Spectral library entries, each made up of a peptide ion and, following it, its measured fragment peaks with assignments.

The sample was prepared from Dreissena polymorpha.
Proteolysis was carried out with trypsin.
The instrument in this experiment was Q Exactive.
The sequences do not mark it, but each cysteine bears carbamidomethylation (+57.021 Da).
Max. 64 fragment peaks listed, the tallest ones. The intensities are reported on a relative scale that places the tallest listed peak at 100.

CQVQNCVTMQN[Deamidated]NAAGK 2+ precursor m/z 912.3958
129.102 15 y1-H2O
133.043 17 a1
138.055 7
147.113 5 y1
175.119 7
178.064 36
181.061 8
198.087 5
204.087 5
204.134 23 y2
214.602 11
214.622 8
244.163 7
270.181 6
271.087 5 b2-H2O
272.069 8 b2-NH3
275.171 17 y3
289.097 100 b2
346.207 26 y4
360.170 6 a3
388.165 32 b3
460.252 31 y5
575.280 39 y6
686.315 15 y7-NH3
703.339 10 y7
834.384 17 y8
868.559 78
894.539 10
895.529 6
935.423 33 y9
1034.493 9 y10
1195.520 5
1308.558 18 y12
1419.587 6 y13-NH3
1535.692 6 y14
1536.669 6
Reliability: 90%
Other candidates: CQVQNCVTMQNN[Deamidated]AAGK 10%